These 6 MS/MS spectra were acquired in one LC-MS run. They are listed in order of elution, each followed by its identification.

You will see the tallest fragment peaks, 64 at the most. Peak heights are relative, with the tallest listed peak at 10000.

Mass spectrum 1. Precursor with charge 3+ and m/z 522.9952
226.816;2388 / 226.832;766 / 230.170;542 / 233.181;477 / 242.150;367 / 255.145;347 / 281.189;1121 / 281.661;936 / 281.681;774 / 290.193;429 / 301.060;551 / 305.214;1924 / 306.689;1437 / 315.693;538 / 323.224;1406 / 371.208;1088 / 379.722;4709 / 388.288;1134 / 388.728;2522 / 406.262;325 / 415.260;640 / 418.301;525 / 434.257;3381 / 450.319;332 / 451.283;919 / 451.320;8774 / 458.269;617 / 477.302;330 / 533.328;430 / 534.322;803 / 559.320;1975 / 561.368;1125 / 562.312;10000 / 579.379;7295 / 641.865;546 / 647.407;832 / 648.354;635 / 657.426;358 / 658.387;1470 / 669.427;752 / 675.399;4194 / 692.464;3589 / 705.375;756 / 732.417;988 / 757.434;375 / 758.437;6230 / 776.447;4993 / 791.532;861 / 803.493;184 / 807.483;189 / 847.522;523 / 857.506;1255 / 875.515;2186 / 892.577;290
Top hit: (tmtpro)-EQITVIQK(tmtpro)
P(correct): 0.99
Calculated mass: 1565.9638 Da
Protein's organism: Bdellovibrio bacteriovorus
Assignments:
242.150 → int(QI)
281.681 → y2-NH3 2+
290.193 → y2 2+
305.214 → cleaved tag
406.262 → a1
434.257 → b1
451.320 → y1
534.322 → a2
561.368 → y2-H2O
562.312 → b2
579.379 → y2
647.407 → a3
675.399 → b3
692.464 → y3
758.437 → b4-H2O
776.447 → b4
791.532 → y4
847.522 → a5
857.506 → b5-H2O
875.515 → b5
892.577 → y5

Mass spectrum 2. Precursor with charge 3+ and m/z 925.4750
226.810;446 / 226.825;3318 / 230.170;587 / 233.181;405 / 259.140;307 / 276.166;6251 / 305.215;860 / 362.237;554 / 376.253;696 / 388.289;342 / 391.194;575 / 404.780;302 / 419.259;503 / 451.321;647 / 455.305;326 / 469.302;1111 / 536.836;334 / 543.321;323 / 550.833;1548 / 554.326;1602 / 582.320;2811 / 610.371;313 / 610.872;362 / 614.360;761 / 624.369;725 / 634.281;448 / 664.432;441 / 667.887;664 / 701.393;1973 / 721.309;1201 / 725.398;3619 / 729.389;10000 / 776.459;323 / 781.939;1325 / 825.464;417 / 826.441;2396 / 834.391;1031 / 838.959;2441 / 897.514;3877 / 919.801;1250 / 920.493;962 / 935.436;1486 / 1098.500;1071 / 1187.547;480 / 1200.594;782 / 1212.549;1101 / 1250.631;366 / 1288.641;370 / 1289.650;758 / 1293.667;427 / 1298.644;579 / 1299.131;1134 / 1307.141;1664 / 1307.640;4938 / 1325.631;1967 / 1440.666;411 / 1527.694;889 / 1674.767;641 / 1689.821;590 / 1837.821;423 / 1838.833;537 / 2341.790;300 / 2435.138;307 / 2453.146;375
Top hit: (tmtpro)-AK(tmtpro)EYFSDLNYTLSNEDTR
P(correct): 0.99
Calculated mass: 2773.4056 Da
Protein's organism: Bdellovibrio bacteriovorus
Assignments:
259.140 → y2-NH3
276.166 → y2
305.215 → cleaved tag
376.253 → b1
391.194 → y3
404.780 → b2 2+
469.302 → b3 2+
550.833 → b4 2+
624.369 → b5 2+
634.281 → y5
667.887 → b6 2+
721.309 → y6
725.398 → b7 2+
781.939 → b8 2+
834.391 → y7
838.959 → b9 2+
919.801 → parent-NH3 3+
920.493 → b10 2+
935.436 → y8
1098.500 → y9
1212.549 → y10
1307.640 → y11-H2O
1325.631 → y11
1440.666 → y12
1527.694 → y13
1674.767 → y14
1837.821 → y15
1838.833 → y15 isotope

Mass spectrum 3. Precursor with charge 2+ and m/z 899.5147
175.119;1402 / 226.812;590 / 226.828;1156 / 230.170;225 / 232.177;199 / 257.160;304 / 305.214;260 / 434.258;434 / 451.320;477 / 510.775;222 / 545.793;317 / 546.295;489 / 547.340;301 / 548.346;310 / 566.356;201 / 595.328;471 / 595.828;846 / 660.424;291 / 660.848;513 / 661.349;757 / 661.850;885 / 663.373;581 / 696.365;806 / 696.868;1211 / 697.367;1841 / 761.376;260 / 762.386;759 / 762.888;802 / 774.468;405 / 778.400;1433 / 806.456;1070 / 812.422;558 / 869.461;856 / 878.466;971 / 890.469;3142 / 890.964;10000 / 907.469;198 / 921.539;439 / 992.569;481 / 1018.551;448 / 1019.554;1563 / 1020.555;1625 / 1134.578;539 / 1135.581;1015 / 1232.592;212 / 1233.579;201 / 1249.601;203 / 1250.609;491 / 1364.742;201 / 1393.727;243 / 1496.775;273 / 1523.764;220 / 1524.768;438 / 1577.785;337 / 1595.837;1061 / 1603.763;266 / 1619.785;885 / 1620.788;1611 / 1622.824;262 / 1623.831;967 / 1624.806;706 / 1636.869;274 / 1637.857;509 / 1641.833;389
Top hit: (tmtpro)-EILNFAPEEK(tmtpro)
P(correct): 0.90
Calculated mass: 1797.0169 Da
Protein's organism: Bdellovibrio bacteriovorus
Assignments:
305.214 → cleaved tag
434.258 → b1
451.320 → y1
547.340 → b2
660.424 → b3
774.468 → b4
806.456 → y4
921.539 → b5
992.569 → b6

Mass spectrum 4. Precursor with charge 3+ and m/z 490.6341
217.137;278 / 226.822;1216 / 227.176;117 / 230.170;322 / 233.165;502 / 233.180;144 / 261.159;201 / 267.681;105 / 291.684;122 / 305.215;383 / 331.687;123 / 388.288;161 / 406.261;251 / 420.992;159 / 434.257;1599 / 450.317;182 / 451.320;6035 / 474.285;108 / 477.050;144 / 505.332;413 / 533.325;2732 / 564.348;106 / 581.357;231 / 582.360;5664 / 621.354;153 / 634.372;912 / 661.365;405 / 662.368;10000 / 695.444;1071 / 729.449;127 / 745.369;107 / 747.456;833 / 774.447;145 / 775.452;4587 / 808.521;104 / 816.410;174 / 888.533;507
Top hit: (tmtpro)-EVELLMK(tmtpro)
P(correct): 0.99
Calculated mass: 1468.8820 Da
Protein's organism: Bdellovibrio bacteriovorus
Assignments:
227.176 → int(LL)
291.684 → y2 2+
305.215 → cleaved tag
406.261 → a1
434.257 → b1
451.320 → y1
505.332 → a2
533.325 → b2
564.348 → y2-H2O
582.360 → y2
634.372 → a3
662.368 → b3
695.444 → y3
747.456 → a4
775.452 → b4
808.521 → y4
888.533 → b5

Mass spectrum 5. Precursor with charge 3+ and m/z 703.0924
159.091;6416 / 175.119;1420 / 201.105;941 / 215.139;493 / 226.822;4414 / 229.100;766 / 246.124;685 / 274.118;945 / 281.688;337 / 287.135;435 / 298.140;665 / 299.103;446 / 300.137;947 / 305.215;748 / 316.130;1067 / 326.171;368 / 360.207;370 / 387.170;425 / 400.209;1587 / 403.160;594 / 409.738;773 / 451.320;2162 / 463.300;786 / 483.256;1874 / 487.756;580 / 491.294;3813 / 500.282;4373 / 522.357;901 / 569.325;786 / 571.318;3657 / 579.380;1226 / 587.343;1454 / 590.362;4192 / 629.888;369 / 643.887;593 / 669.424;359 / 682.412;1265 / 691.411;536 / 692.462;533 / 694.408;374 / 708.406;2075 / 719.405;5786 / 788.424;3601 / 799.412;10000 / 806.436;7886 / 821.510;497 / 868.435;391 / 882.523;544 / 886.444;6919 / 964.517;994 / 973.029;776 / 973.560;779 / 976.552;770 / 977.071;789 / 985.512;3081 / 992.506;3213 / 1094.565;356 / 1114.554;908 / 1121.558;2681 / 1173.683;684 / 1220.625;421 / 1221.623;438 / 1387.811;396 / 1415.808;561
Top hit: (tmtpro)-ERLDELLIEIQK(tmtpro)
P(correct): 0.90
Calculated mass: 2106.2546 Da
Protein's organism: Bdellovibrio bacteriovorus
Assignments:
305.215 → cleaved tag
409.738 → b4 2+
451.320 → y1
579.380 → y2
587.343 → b7 2+
590.362 → b2
643.887 → b8 2+
692.462 → y3
694.408 → y9-NH3 2+
708.406 → b9 2+
821.510 → y4
1173.683 → b7
1387.811 → y9-NH3
1415.808 → b9
Probably co-isolated: (tmtpro)-WVESWEVSPMAPVER (3+), giving y1 175.119, y4 500.282, y5 571.318, b3 719.405, y7 799.412, b4 806.436, y8 886.444, y9 985.512, y10 1114.554, b6 1121.558, b7 1220.625

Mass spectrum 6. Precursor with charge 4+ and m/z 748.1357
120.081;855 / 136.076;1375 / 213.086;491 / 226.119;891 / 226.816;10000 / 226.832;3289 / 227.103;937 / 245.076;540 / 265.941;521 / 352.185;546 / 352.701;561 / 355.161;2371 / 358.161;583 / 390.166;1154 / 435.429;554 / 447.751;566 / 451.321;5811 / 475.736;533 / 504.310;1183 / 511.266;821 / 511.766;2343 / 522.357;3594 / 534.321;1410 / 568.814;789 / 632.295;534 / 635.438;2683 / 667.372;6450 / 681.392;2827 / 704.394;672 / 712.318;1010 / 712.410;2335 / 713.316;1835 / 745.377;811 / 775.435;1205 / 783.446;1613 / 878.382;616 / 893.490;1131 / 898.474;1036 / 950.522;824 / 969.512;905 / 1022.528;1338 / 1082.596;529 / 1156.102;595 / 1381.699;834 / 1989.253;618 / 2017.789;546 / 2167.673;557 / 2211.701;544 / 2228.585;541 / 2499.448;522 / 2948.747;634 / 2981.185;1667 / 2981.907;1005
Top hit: (tmtpro)-TQFPTAPEYLEYYLADAPVQGVGR
P(correct): 0.90
Calculated mass: 2988.5194 Da
Protein's organism: Bdellovibrio bacteriovorus
Assignments:
120.081 → imm. F
136.076 → imm. Y
534.321 → b2
681.392 → b3
712.410 → y7
783.446 → y8
898.474 → y9
950.522 → b6
969.512 → y10
1082.596 → y11

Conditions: Sampled organism(s): Bdellovibrio bacteriovorus HD100. Conditions of this sample: strain: HD100 and K-12 MG1655; material: cell pellet; genotype: wild type; medium: Ca/HEPES buffer. Proteins were proteolysed with trypsin. The peptides were measured on Orbitrap Fusion Lumos.